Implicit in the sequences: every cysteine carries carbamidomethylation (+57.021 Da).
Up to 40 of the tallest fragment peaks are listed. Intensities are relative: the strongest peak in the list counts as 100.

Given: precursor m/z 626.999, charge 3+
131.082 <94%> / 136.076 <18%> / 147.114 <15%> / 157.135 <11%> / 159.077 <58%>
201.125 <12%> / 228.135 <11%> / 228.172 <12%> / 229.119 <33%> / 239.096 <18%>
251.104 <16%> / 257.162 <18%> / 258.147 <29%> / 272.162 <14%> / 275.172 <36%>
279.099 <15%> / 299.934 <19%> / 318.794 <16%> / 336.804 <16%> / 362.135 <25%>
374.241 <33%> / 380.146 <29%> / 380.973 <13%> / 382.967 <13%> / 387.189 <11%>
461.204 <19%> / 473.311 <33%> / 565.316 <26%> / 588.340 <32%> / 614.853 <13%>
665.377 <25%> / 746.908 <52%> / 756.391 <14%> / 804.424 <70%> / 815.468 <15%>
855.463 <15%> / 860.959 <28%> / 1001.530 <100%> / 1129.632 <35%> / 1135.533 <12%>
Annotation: y1 +K at 147.114, y2 +Q at 275.172, y3 +V at 374.241, y4 +V at 473.311, y5 +D at 588.340, y7 +NI at 815.468, y9 +GE at 1001.530, y10 +K at 1129.632, y10^2 at 565.316, y11^2 +V at 614.853, y12^2 +T at 665.377, y13^2 +Y at 746.908, y14^2 +D at 804.424, y15^2 +I at 860.959, b2 +SA at 159.077, b3 +I at 272.162, b4 +D at 387.189, y2-18 at 257.162, y2-17 at 258.147, a2 at 131.082, int. TV at 201.125, int. NI at 228.135, int. VK at 228.172, int. ID at 229.119, int. DY-28 at 251.104, int. DY at 279.099, int. DYT-18 at 362.135, int. DYT at 380.146, imm. Y at 136.076
Putative peptide: SAIDYTVKGENIDVVQK
Chance of being right: 99%
Modified residues: none
Theoretical neutral mass: 1877.9735 Da
Share of listed intensity explained: 85%
Bond coverage: 13 of 16
Precursor neutral mass: 1877.975 Da

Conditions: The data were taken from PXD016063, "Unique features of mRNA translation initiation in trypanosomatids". Organisms in this study: Leishmania tarentolae and Trypanosoma cruzi strain CL Brener. Proteins precipitated with ammonium acetate in methanol, trypsin digested, analysed by nanoLC-MS/MS on a Q Exactive Plus with EASY-nLC 1000. The protease used was trypsin.